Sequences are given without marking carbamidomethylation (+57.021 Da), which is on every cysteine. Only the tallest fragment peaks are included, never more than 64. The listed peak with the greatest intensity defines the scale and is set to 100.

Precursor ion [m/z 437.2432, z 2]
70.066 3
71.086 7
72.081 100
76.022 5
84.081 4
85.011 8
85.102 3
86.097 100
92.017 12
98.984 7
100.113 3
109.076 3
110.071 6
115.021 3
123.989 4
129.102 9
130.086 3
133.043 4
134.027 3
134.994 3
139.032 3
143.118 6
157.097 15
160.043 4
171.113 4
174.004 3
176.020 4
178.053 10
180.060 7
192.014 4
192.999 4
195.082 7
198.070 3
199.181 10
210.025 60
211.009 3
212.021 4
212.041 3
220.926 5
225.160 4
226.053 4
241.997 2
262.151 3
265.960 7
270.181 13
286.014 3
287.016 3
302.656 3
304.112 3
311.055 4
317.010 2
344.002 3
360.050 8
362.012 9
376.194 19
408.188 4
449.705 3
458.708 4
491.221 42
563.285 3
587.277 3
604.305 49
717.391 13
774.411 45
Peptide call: VGLLDNSR, secure, 99%
Modifications: none
Monoisotopic mass: 872.4716 Da
Mass error: +0.3 ppm
Intensity explained: 60%
Cleavages seen: 6 of 7
Taxon: Escherichia coli
Order not fixed by the main ion series: S7-R8
Annotated peaks: immonium V (72.081), immonium L/I (86.097), a2 (129.102), internal GL-CO (143.118), b2 (157.097), internal GL (171.113), y2 (262.151), b3 (270.181), y5^2 (302.656), y3 (376.194), y4 (491.221), y5-NH3 (587.277), y5 (604.305), y6 (717.391), y7 (774.411)

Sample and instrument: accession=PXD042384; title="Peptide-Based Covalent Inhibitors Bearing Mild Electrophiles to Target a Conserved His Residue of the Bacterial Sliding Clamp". The sample under study is from Escherichia coli. The proteins underwent trypsin digestion. Acquired on Q Exactive.